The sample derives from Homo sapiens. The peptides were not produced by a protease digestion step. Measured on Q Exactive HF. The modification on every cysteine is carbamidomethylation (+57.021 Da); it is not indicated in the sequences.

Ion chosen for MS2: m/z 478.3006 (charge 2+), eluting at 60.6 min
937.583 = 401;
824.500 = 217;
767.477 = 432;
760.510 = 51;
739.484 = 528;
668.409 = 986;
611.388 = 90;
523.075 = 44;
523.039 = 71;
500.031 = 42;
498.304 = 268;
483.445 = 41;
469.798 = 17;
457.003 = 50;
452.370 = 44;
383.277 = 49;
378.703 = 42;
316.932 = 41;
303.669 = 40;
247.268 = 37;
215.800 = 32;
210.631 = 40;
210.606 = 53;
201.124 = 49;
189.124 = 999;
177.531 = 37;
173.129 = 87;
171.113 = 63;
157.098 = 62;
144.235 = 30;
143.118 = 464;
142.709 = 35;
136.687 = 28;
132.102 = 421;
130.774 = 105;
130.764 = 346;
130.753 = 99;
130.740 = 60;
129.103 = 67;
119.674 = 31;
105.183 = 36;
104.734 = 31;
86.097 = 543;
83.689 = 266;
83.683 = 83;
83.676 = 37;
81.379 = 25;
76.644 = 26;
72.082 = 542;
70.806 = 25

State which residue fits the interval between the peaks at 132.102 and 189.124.
Measured gap 57.022 versus residue mass 57.021: a match to glycine (G).

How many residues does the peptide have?
It has 9 residues.

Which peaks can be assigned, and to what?
132.102 (y1 +L); 189.124 (y2 +G); 383.277 (b3 +RLI); 498.304 (b4 +D); 611.388 (b5 +L); 668.409 (b6 +G); 767.477 (b7 +V); 824.500 (b8 +G); 171.113 (y2-H2O); 739.484 (a7); 129.103 (int. GV-CO); 157.098 (int. GV); 72.082 (Imm-V); 86.097 (Imm-L/I)

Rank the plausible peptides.
#1 RLIDLGVGL [0.99]

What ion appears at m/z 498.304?
Peak m/z 498.304 -> b4: the first 4 residues (RLID), charge 1+.